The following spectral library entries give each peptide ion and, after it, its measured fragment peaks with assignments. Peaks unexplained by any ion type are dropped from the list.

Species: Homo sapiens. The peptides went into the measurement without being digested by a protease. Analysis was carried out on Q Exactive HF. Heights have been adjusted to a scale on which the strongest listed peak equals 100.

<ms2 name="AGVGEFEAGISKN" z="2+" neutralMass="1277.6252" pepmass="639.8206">
<peaks>
  <peak mz="1051.507" intensity="100" ann="y10"/>
  <peak mz="865.443" intensity="49" ann="y8"/>
  <peak mz="129.103" intensity="41" ann="int GV-CO"/>
  <peak mz="348.188" intensity="28" ann="y3"/>
  <peak mz="216.135" intensity="27" ann="int SK"/>
  <peak mz="718.373" intensity="26" ann="y7"/>
  <peak mz="589.331" intensity="25" ann="y6"/>
  <peak mz="518.296" intensity="16" ann="y5"/>
  <peak mz="994.482" intensity="16" ann="y9"/>
  <peak mz="120.081" intensity="13" ann="imm(F)"/>
  <peak mz="133.061" intensity="10" ann="y1"/>
  <peak mz="228.135" intensity="10" ann="b3"/>
  <peak mz="183.113" intensity="9" ann="int IS-H2O"/>
  <peak mz="261.157" intensity="9" ann="y2"/>
  <peak mz="187.072" intensity="8" ann="int GE"/>
  <peak mz="386.203" intensity="7" ann="a5"/>
  <peak mz="1034.485" intensity="7" ann="y10-NH3"/>
  <peak mz="102.056" intensity="5" ann="imm(E)"/>
  <peak mz="129.066" intensity="5" ann="b2"/>
  <peak mz="414.199" intensity="4" ann="b5"/>
  <peak mz="396.188" intensity="4" ann="b5-H2O"/>
  <peak mz="258.109" intensity="4" ann="int EAG"/>
  <peak mz="198.124" intensity="3" ann="int SK-H2O"/>
  <peak mz="159.077" intensity="3" ann="int GE-CO"/>
  <peak mz="157.098" intensity="3" ann="int GV"/>
  <peak mz="343.162" intensity="2" ann="int GVGE"/>
  <peak mz="101.071" intensity="2" ann="a2"/>
  <peak mz="700.360" intensity="2" ann="y7-H2O"/>
  <peak mz="461.272" intensity="2" ann="y4"/>
  <peak mz="334.141" intensity="2" ann="int GEF"/>
  <peak mz="277.119" intensity="2" ann="int EF"/>
  <peak mz="976.475" intensity="2" ann="y9-H2O"/>
  <peak mz="501.268" intensity="2" ann="y5-NH3"/>
  <peak mz="818.363" intensity="2" ann="b9"/>
  <peak mz="201.124" intensity="2" ann="int IS"/>
  <peak mz="348.157" intensity="2" ann="int FEA"/>
</peaks>
</ms2>
P(correct): 99%

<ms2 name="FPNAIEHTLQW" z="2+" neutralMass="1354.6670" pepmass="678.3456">
<peaks>
  <peak mz="120.081" intensity="100" ann="imm(F)"/>
  <peak mz="315.145" intensity="42" ann="y2-H2O"/>
  <peak mz="316.130" intensity="35" ann="y2-NH3"/>
  <peak mz="910.442" intensity="34" ann="b8"/>
  <peak mz="205.098" intensity="28" ann="y1"/>
  <peak mz="159.092" intensity="26" ann="imm(W)"/>
  <peak mz="1151.580" intensity="26" ann="b10"/>
  <peak mz="1023.525" intensity="25" ann="b9"/>
  <peak mz="1208.606" intensity="20" ann="y10"/>
  <peak mz="217.134" intensity="20" ann="a2"/>
  <peak mz="1111.553" intensity="16" ann="y9"/>
  <peak mz="1355.672" intensity="14" ann="p"/>
  <peak mz="101.072" intensity="13" ann="imm(Q)"/>
  <peak mz="245.129" intensity="12" ann="b2"/>
  <peak mz="809.394" intensity="10" ann="b7"/>
  <peak mz="283.141" intensity="9" ann="int PNA"/>
  <peak mz="333.157" intensity="7" ann="y2"/>
</peaks>
</ms2>
P(correct): 90%

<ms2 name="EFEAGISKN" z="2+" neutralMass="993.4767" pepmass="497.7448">
<peaks>
  <peak mz="518.294" intensity="100" ann="y5"/>
  <peak mz="348.188" intensity="89" ann="y3"/>
  <peak mz="249.124" intensity="81" ann="a2"/>
  <peak mz="86.097" intensity="67" ann="imm(L/I)"/>
  <peak mz="589.330" intensity="64" ann="y6"/>
  <peak mz="259.108" intensity="63" ann="b2-H2O"/>
  <peak mz="388.151" intensity="51" ann="b3-H2O"/>
  <peak mz="84.045" intensity="44" ann="imm(E-H2O)"/>
  <peak mz="120.081" intensity="43" ann="imm(F)"/>
  <peak mz="718.373" intensity="37" ann="y7"/>
  <peak mz="84.081" intensity="34" ann="imm(K-NH3)"/>
  <peak mz="516.209" intensity="33" ann="b5-H2O"/>
  <peak mz="133.061" intensity="31" ann="y1"/>
  <peak mz="459.188" intensity="25" ann="b4-H2O"/>
  <peak mz="277.119" intensity="25" ann="b2"/>
  <peak mz="461.272" intensity="20" ann="y4"/>
  <peak mz="261.156" intensity="17" ann="y2"/>
  <peak mz="87.056" intensity="11" ann="imm(N)"/>
  <peak mz="329.183" intensity="11" ann="int AGIS"/>
  <peak mz="700.364" intensity="9" ann="y7-H2O"/>
  <peak mz="386.240" intensity="9" ann="int GISK"/>
</peaks>
</ms2>
P(correct): 99%